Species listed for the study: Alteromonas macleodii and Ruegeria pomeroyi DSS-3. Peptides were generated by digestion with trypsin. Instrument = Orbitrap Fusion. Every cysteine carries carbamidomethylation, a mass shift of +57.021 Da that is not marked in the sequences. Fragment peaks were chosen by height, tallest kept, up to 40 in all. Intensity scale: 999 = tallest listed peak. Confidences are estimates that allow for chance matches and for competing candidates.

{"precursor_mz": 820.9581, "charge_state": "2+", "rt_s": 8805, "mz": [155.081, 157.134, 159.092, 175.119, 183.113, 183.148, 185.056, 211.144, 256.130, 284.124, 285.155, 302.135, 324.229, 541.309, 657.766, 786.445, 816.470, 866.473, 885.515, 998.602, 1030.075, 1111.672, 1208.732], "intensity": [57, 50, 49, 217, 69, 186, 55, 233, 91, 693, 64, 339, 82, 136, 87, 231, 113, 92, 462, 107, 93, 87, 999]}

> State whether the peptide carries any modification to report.
No modification to report.

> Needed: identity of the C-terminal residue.
R, that is, arginine.

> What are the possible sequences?
DSVMPLIVQVLEAAR (confidence 0.99)

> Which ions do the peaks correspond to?
y1+ = 175.119, internal-PL-CO = 183.148, b2-H2O+ = 185.056, internal-PL = 211.144, b3-H2O+ = 284.124, b3+ = 302.135, internal-PLI = 324.229, y5-H2O+ = 541.309, y7+ = 786.445, y8+ = 885.515, y9+ = 998.602, y10+ = 1111.672, y11+ = 1208.732

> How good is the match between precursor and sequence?
theoretical_mz=820.9556; error=+3.0 ppm.

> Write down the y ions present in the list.
y1, y7, y8, y9, y10 and y11.

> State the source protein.
Transcriptional regulator, TetR family (SPO3406, Q5LN06, Ruegeria pomeroyi), residues 126 to 140.

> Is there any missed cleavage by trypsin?
Zero.